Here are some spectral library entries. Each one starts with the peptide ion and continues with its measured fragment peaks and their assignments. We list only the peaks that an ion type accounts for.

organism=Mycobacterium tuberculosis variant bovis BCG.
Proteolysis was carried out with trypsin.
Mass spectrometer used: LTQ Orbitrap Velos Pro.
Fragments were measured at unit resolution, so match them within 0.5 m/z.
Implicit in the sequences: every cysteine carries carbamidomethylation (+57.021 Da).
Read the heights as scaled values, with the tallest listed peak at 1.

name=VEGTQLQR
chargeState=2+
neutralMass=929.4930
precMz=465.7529
175.15 0.05 "y1"
201.09 0.18 "a2"
229.06 0.30 "b2"
303.16 0.08 "y2"
387.19 0.04 "b4"
416.32 0.15 "y3"
417.23 0.02 "y3+i"
456.91 0.60 "precursor-H2O^2"
515.21 0.03 "b5"
544.33 0.10 "y4"
545.43 0.01 "y4+i"
645.43 0.05 "y5"
646.42 0.02 "y5+i"
684.42 0.04 "y6-H2O"
702.41 1.00 "y6"
703.41 0.28 "y6+i"
756.43 0.03 "b7"
757.46 0.02 "b7+i"
831.42 0.07 "y7"
832.44 0.02 "y7+i"
Assignment confidence: confident, 99%